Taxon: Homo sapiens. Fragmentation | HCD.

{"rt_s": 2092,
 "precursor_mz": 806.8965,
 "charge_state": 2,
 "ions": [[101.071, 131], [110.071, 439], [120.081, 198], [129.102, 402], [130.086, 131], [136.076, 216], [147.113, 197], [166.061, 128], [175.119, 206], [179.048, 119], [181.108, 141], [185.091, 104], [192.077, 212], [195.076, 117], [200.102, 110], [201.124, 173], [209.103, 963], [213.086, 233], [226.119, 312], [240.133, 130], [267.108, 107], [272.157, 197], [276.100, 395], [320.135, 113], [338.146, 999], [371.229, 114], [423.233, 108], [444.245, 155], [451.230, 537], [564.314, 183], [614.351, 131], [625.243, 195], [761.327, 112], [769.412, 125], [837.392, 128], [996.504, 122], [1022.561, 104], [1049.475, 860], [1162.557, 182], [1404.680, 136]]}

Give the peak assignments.
y1 +K	147.11
y5	625.24
y7 +LV	837.39
y9 +PN[Deamidated]	1049.48
y10 +L	1162.56
y12 +EI	1404.68
b2 +AH	209.10
b3 +E	338.15
b4 +I	451.23
b5 +L	564.31
y1-H2O	129.10
y1-NH3	130.09
y2-NH3	201.12
b3-H2O	320.14
a2	181.11
a4	423.23
internal PN[Deamidated]-CO	185.09
internal PN[Deamidated]	213.09
internal HE	267.11
imm H	110.07

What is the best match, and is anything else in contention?
AHEILPN[Deamidated]LVC[Carbamidomethyl]C[Carbamidomethyl]SAK
P(correct): 0.99

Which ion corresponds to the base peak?
Identity of m/z 338.146: b3 - the first 3 residues (AHE), charge 1+.

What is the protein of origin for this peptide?
T-complex protein 1 subunit theta (CCT8, P50990), residues 139 to 152.

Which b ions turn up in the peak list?
b2, b3, b4 and b5.